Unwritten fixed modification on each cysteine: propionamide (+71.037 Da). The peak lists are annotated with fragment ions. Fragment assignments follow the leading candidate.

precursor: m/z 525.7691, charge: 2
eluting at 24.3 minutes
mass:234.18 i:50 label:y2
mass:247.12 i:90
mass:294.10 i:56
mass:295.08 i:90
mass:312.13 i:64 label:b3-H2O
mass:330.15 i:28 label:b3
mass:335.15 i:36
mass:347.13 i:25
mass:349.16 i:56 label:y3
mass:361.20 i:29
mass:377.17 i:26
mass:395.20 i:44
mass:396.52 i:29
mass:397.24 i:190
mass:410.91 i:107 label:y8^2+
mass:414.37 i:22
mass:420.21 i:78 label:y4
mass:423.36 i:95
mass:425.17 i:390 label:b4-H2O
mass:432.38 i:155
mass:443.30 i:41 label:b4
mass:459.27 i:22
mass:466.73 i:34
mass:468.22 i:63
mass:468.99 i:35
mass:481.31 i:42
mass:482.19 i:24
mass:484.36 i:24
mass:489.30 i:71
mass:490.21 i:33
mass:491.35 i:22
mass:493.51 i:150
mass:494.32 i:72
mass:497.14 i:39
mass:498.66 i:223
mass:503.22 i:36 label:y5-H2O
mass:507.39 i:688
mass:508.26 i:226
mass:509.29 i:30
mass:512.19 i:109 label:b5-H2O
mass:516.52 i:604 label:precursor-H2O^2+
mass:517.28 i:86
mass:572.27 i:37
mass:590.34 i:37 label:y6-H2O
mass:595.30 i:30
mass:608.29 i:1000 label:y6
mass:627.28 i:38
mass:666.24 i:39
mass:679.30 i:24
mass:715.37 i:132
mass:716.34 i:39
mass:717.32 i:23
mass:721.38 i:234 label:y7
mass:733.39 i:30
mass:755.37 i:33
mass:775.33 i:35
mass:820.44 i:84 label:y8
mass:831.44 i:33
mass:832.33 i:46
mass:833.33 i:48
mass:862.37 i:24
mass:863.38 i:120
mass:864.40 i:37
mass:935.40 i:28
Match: ETVISTADSK
Match confidence: 99%
Modifications: none | Formula: C43H75N11O19 | Monoisotopic mass: 1049.5241 Da | Precursor error: -0.4 ppm | Bonds covered: 6 of 9 | Protein match: Acetate kinase (ackA, Q18B36) | Species: Clostridioides difficile | Residues whose order the peaks leave open: E1-T2, S5-T6, S9-K10

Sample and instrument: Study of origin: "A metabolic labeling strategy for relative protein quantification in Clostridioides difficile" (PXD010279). The sample is from Clostridioides difficile 630. The proteins were cleaved with trypsin. These are CID spectra acquired on LTQ Orbitrap Velos. Expect fragment mass errors of up to 0.5 m/z.